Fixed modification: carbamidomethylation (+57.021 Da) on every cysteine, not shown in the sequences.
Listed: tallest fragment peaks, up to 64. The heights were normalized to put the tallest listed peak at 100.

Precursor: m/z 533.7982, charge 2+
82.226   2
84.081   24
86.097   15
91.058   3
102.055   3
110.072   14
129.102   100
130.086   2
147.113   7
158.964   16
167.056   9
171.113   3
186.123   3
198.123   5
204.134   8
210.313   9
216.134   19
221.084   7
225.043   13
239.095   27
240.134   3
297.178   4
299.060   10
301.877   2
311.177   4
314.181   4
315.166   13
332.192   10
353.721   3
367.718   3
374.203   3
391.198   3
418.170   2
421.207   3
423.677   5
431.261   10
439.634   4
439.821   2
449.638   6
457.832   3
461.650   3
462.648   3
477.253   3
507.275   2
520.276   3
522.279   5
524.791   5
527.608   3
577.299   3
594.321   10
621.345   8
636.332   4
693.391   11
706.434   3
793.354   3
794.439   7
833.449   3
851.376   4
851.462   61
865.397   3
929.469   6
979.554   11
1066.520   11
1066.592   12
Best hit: SKGTVYVQGK (99%)
Molecular formula: C47H79N13O15 | Calculated monoisotopic mass: 1065.5819 Da | Explained intensity: 60% | From protein: Putative adhesin (NCAV_1344, A0A2K5AS86) | Location: 846-855 | Protein's organism: Candidatus Nitrosocaldus | Neutral mass: 1065.582 Da
Peak identities:
imm K-17 84.081
y1-18 129.102
y1-17 130.086
y1 147.113
y2-18 186.123
b2-18 198.123
y2 204.134
b2 216.134
y3-18 314.181
y3-17 315.166
y3 332.192
b4 374.203
int(YVQ) 391.198
int(GTVY) 421.207
y4 431.261
prec-18^2+ 524.791
y5-17 577.299
y5 594.321
b6 636.332
y6 693.391
y7 794.439
y8-18 833.449
y8 851.462
y9 979.554
prec 1066.592

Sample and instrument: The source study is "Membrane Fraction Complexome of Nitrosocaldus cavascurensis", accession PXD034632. Material from Candidatus Nitrosocaldus cavascurensis was analysed. The sample: material: cell membrane fraction; medium: freshwater medium with 1 mM ammonium chloride and 1 mM pyruvate; setting: bioreactor batch culture at 68 °C, pH 7.0; extract: n-dodecyl-beta-D-maltoside solubilized membrane proteins, blue-native PAGE gel bands. Proteolytic enzyme: trypsin. MS/MS acquired on Q Exactive HF. Where isotope peaks gave a fragment's charge, it was converted to its singly charged m/z.